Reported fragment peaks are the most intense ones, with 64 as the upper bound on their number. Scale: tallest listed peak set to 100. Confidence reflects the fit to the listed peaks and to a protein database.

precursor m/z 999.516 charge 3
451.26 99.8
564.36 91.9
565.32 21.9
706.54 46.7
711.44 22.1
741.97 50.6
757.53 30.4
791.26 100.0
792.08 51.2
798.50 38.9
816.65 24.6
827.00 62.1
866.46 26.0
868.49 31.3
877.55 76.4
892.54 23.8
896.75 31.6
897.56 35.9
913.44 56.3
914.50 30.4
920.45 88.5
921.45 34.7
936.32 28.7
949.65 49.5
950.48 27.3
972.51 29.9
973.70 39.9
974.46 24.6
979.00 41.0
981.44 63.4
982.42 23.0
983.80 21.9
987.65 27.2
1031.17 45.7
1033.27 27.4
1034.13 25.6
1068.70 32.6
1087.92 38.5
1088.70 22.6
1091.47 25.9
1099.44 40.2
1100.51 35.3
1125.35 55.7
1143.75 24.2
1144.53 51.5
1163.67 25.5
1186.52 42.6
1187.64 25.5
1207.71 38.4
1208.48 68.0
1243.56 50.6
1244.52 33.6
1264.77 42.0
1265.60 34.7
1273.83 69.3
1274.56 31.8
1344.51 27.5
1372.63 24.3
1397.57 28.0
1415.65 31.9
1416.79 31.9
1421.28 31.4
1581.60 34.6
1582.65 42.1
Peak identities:
| m/z | ion |
|---|---|
| 451.26 | y1 +K[TMTpro] |
| 564.36 | y2 +L |
| 711.44 | y3 +F |
| 798.50 | y4 +S |
| 913.44 | y5 +D |
| 1099.44 | y6 +W |
| 1186.52 | y7 +S |
| 1243.56 | y8 +G |
| 1344.51 | y9 +T |
| 1415.65 | y10 +A |
| 920.45 | b6 |
| 706.54 | b11^2+ |
| 741.97 | b12^2+ +A |
| 791.26 | b13^2+ +V |
| 827.00 | b14^2+ +A |
| 877.55 | b15^2+ +T |
| 949.65 | b17^2+ +GS |
| 1143.75 | b20^2+ +WDS |
| 1273.83 | b22^2+ +FL |
| 868.49 | b15-H2O^2+ |
| 892.54 | a6 |
| 1091.47 | b19-H2O^2+ or b19-NH3^2+ |
| 565.32 | y2 M+1 |
| 914.50 | y5 M+1 |
| 921.45 | b6 M+1 |
| 1100.51 | y6 M+1 |
| 1187.64 | y7 M+1 |
| 1244.52 | y8 M+1 |
| 1416.79 | y10 M+1 |
Interpretation: [TMTpro]-VSC[Carbamidomethyl]LGVTADGM[Oxidation]AVATGSWDSFLK[TMTpro]
Estimated probability: 99%
Modified residues: a TMTpro tag on the N-terminus, carbamidomethylation on C3, oxidation on M11 and a TMTpro tag on K23
Formula: C119[13C]14H212N28[15N]4O41S2
Calculated monoisotopic mass: 2995.5280 Da
Share of listed intensity explained: 53%
Bonds covered: 13 of 22
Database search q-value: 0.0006
Organism: Homo sapiens
Neutral mass: 2995.526 Da
Residues the ladder does not order: V1-V6, T7-M11

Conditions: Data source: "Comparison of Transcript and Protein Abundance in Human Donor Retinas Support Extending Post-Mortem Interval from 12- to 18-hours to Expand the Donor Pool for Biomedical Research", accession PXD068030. Organism of origin: Homo sapiens. The study tested whether extending the post-mortem interval from 12 to 18 hours changes transcript and protein abundance in human donor retinas. Paired eyes from 7 donors were used: the right eye retina was preserved at 12 hours and the left eye at 18 hours. Proteins were measured by TMTpro 16-plex quantitative proteomics, with all samples in one multiplex split into high-pH fractions. Experimental condition: material: retina (macular punch inferior to fovea); mixed in multiplex: post-mortem interval 12 h and 18 h, 7 donors; fraction: high pH fraction 31% acetonitrile. Proteins were cut into peptides with trypsin. Data were collected with CID fragmentation on Orbitrap Eclipse. Low-resolution MS/MS; allow 0.5 m/z on fragment masses.